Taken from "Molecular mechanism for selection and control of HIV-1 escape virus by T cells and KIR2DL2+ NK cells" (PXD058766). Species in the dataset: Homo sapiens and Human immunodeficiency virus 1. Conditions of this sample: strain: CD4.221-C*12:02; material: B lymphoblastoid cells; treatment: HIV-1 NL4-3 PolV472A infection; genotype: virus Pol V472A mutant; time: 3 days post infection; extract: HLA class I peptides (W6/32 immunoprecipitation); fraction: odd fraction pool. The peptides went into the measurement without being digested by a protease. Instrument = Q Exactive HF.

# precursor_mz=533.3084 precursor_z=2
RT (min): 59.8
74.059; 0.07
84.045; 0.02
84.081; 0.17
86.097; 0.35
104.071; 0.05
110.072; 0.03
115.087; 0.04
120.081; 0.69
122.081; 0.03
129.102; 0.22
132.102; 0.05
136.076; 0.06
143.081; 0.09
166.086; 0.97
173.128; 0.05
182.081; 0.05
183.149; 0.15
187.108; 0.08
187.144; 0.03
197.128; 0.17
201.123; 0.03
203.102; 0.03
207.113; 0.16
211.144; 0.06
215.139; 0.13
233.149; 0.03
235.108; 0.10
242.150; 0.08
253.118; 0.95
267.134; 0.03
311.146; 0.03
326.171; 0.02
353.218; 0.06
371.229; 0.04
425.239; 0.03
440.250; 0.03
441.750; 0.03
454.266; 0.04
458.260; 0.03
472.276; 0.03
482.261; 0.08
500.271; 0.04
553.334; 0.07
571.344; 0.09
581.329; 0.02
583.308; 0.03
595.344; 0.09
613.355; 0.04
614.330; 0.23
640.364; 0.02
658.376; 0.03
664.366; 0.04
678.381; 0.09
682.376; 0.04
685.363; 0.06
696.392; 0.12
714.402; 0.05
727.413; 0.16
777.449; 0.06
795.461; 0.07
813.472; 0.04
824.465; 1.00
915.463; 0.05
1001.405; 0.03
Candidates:
#1 AAVPLYRLY (confident, 99%)
Mods: none
Elemental formula: C52H80N12O12
Calculated monoisotopic mass: 1064.6019 Da
Cleavages seen: 5 of 8
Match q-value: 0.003
From protein: Cytochrome c oxidase assembly protein COX11, mitochondrial (COX11, Q9Y6N1)
Protein positions: 112-120
Neutral mass: 1064.602 Da
Order not shown by the fragments: Y6-L8
Identified fragments:
- 86.10: Imm-L/I
- 115.09: a2
- 136.08: Imm-Y
- 143.08: b2
- 182.08: y1
- 242.15: b3
- 614.33: y4
- 727.41: y5
- 824.47: y6